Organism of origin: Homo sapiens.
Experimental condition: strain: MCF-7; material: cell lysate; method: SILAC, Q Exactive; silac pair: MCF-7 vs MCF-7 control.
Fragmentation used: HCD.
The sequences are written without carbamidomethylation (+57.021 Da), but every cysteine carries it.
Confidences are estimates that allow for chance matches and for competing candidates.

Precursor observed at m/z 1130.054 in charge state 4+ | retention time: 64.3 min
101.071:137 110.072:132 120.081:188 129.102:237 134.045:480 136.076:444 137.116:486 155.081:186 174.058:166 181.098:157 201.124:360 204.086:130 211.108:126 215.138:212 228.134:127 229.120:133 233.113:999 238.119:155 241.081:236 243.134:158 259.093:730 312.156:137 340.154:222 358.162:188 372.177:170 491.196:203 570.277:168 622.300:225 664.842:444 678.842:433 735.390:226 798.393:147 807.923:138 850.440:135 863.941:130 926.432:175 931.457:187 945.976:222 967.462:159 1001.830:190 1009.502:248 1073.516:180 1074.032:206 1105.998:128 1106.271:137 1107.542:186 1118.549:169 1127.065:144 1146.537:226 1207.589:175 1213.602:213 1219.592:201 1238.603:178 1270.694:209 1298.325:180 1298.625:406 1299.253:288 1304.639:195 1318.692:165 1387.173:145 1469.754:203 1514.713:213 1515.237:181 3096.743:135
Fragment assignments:
134.045	y1
233.113	y2
678.842	y12++
1207.589	y20++
967.462	y24+++
945.976	y16-H2O++
1515.237	y25-H2O++
372.177	internal IEE
110.072	Imm-H
120.081	Imm-F
136.076	Imm-Y
Rank 1: DERKPYDPNELLFNCLVNLDYYNKFHIIEEIFGNAVD
How sure: low
Precursor neutral mass: 4516.187 Da